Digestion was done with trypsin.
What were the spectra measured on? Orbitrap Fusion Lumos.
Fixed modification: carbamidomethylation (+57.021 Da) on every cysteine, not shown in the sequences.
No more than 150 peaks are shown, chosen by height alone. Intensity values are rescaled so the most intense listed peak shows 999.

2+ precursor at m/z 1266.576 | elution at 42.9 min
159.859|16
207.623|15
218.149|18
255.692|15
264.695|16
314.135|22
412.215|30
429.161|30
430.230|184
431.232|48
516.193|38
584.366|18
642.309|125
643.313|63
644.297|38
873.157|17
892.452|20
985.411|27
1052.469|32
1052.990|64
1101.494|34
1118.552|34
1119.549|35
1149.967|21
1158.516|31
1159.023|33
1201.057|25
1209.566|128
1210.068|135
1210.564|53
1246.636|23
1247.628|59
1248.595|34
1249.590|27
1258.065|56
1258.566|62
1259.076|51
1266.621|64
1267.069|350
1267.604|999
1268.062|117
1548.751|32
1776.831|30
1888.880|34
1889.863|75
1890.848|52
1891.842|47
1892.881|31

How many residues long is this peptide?
Number of residues: 22.

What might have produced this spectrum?
DPTDSKPEDWDKPEHIPDPDAK - 99%

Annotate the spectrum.
218.15 (y2) | 430.23 (y4) | 642.31 (y6) | 892.45 (y8) | 1118.55 (y10) | 1246.64 (y11) | 1888.88 (y16) | 314.14 (b3) | 429.16 (b4) | 516.19 (b5) | 985.41 (b9) | 412.22 (y4-H2O) | 1101.49 (y19-NH3++) | 1258.07 (p-NH3++) | 431.23 (y4 M+1) | 643.31 (y6 M+1) | 1119.55 (y10 M+1) | 1258.57 (p-NH3++ M+1) | 1259.08 (p-NH3++ M+2)

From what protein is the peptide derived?
Calreticulin (CALR, P27797), residues 227 to 248.